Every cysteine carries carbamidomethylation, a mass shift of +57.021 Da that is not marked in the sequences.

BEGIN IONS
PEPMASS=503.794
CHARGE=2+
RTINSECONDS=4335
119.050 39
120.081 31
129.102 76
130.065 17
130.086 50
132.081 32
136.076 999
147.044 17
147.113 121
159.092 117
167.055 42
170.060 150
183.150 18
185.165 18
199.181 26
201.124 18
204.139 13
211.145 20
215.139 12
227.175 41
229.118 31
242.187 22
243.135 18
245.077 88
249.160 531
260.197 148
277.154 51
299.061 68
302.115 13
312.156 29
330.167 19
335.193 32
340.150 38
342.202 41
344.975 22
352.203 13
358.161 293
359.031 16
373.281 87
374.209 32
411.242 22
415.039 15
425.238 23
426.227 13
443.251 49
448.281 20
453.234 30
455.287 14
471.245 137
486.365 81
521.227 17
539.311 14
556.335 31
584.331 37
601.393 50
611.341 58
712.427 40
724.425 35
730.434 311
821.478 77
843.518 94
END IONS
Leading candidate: YIEDILLK (confidence 98%)
Modifications: none | Elemental formula: C48H79N9O14 | Neutral mass: 1005.573 Da | Order not fixed by the main ion series: none
Fragment annotation:
y1: 147.113
y2: 260.197
y3: 373.281
y4: 486.365
y5: 601.393
y6: 730.434
y7: 843.518
b2: 277.154
b4: 521.227
y1-18: 129.102
y1-17: 130.086
y2-18: 242.187
y6-18: 712.427
a2: 249.160
int. IL-28: 199.181
int. DI-28: 201.124
int. IE-28: 215.139
int. IL: 227.175
int. DI: 229.118
int. IE: 243.135
int. ED: 245.077
int. IED-18: 340.150
int. DIL: 342.202
int. IED: 358.161
int. DILL: 455.287
int. IEDI: 471.245
imm(Y): 136.076
Likely interfering peptide: WPLYLSTK [z=2] - y3 335.193, y5 611.341, y6 724.425, y7 821.478

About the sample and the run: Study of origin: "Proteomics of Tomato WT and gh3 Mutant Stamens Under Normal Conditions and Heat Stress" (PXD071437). Species of origin: Solanum lycopersicum. Recorded for this sample: strain: Micro-Tom; material: stamens from 10 mm floral buds. Cleavage enzyme: trypsin. Tandem mass spectra were obtained on Q Exactive.